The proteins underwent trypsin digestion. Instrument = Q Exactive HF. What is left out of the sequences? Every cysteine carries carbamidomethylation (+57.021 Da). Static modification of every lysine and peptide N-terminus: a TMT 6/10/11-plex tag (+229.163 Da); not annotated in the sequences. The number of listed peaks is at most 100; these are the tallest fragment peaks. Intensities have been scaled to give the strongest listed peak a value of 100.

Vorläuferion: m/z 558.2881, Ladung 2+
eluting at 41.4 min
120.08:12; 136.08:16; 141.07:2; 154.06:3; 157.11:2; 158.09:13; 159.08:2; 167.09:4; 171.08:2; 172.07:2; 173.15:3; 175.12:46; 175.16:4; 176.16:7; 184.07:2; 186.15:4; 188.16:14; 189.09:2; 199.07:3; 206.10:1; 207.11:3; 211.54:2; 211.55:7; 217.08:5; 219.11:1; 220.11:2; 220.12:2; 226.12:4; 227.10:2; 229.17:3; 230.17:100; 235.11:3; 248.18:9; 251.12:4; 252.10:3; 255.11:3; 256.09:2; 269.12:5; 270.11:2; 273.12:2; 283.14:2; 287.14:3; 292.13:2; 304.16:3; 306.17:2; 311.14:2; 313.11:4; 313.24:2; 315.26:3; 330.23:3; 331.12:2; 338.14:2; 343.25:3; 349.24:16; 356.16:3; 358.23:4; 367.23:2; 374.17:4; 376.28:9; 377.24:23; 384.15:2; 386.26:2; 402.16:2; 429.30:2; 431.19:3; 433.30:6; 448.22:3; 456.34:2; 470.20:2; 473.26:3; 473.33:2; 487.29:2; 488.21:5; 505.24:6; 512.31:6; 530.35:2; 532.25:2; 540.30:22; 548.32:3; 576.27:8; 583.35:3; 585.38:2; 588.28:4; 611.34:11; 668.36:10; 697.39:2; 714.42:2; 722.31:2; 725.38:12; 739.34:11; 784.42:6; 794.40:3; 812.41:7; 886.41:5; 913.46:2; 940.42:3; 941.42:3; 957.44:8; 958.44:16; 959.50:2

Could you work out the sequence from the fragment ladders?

Neutral precursor mass: 1114.562 Da, from m/z 558.2881 at charge 2+.

y ladder (C-terminus first), start = water + proton (19.018):
y1 175.12: +156.10 = R
y2 304.16: +129.04 = E
y4 448.22: +144.06 = a gap, perhaps G + S
y5 505.24: +57.02 = G
y6 576.27: +71.03 = A
y7 739.34: +163.07 = Y
Delta (MH+ - last y): 376.23 = F with the terminal +229.16

b series, reading in from the N-terminus, initial value a proton (1.007):
b1 377.24: +376.23 = F with the terminal +229.16
b2 540.30: +163.06 = Y
b3 611.34: +71.04 = A
b4 668.36: +57.02 = G
b5 725.38: +57.02 = G
b6 812.41: +87.03 = S
How far from the last b ion to MH+ minus water? 285.15 = a gap, perhaps E + R, or V + W

Peptide matched to the spectrum: FYAGGSER, computed mass 1114.561 Da.

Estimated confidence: 0.99
Identified fragments: y1 175.12, y2 304.16, y4 448.22, y5 505.24, y6 576.27, y7 739.34, b1 377.24, b2 540.30, b3 611.34, b4 668.36, b5 725.38, b6 812.41, y1-H2O 157.11, y1-NH3 158.09, y2-NH3 287.14, y3-NH3 374.17, y4-NH3 431.19, y5-NH3 488.21, y7-NH3 722.31, b6-H2O 794.40, a1 349.24, a2 512.31, a3 583.35, a5 697.39, a6 784.42, int SE-CO 189.09, int SE-H2O 199.07, int YA-CO 207.11, int SE 217.08, int YA 235.11, int AGGS 273.12, int YAG 292.13, int GGSE 331.12, imm F 120.08, imm Y 136.08, cleaved tag 230.17